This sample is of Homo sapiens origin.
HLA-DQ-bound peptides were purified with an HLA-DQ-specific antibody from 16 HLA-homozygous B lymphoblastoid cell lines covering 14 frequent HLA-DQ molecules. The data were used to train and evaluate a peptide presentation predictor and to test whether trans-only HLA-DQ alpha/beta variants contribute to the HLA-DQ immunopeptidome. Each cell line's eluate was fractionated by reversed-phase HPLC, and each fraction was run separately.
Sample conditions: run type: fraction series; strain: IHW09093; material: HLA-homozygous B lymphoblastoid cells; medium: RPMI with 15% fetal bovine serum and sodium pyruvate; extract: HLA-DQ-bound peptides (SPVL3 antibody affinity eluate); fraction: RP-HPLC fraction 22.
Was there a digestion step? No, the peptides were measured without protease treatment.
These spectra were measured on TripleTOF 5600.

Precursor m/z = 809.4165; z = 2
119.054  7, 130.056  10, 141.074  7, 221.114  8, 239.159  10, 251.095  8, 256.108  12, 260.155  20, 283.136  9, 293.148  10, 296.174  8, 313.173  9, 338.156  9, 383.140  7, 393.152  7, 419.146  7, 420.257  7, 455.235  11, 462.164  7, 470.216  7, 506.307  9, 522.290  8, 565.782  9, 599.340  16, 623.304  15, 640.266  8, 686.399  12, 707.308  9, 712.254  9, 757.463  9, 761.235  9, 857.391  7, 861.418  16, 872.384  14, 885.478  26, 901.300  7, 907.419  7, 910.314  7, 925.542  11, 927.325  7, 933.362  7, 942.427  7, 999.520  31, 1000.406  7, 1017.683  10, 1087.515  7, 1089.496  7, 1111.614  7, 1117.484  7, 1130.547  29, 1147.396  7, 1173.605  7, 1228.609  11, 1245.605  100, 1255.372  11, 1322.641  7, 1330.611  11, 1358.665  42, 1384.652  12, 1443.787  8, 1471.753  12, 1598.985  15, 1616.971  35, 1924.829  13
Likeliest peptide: DLRTISAQNMDILQ (confident, 99%)
Modified residues: none
Calculated monoisotopic mass: 1616.8192 Da
Error: -0.5 ppm
Bonds covered: 9 of 13
Protein match: Alpha-N-acetylgalactosaminidase (NAGA, P17050)
Residues: 285-298
Taxon: Homo sapiens
Residues whose order the peaks leave open: D1-I5
Annotation: 260.155 y2, 861.418 y7, 599.340 b5, 686.399 b6, 885.478 b8, 999.520 b9, 1130.547 b10, 565.782 b10^2, 1245.605 b11, 623.304 b11^2, 1358.665 b12, 1471.753 b13, 1228.609 b11-NH3